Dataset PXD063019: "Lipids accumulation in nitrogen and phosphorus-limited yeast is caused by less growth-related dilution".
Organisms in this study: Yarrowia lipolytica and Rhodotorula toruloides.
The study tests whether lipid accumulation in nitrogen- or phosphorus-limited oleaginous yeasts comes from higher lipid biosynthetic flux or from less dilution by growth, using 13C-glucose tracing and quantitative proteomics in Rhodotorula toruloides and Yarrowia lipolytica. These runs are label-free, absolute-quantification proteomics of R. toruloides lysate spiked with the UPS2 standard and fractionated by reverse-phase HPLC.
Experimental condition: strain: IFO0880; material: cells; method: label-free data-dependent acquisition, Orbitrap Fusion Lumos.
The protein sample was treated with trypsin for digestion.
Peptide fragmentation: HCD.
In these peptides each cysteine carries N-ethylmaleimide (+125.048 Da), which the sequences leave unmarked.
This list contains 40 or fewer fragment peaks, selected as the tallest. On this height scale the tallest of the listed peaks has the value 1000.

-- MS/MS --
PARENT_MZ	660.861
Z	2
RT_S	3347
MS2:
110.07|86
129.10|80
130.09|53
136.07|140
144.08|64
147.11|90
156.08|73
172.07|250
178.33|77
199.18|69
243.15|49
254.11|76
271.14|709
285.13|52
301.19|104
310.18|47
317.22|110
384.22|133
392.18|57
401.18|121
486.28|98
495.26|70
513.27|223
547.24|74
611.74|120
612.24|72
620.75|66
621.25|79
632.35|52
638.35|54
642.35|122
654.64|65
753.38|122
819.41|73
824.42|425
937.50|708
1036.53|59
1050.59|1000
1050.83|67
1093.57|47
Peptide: NGVILADNTLYK (very strong)
Molecular formula: C59H97N15O19; Calculated monoisotopic mass: 1319.7085 Da; Explained intensity: 66%; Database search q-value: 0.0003; Species: Rhodotorula toruloides; Measured neutral mass: 1319.707 Da; Order not fixed by the main ion series: N1-G2, N8-L10
Fragment assignments:
  147.11 y1
  310.18 y2
  638.35 y5
  753.38 y6
  824.42 y7
  937.50 y8
  1050.59 y9
  172.07 b2
  271.14 b3
  384.22 b4
  129.10 y1-H2O
  130.09 y1-NH3
  254.11 b3-NH3
  144.08 a2
  243.15 a3
  136.07 imm(Y)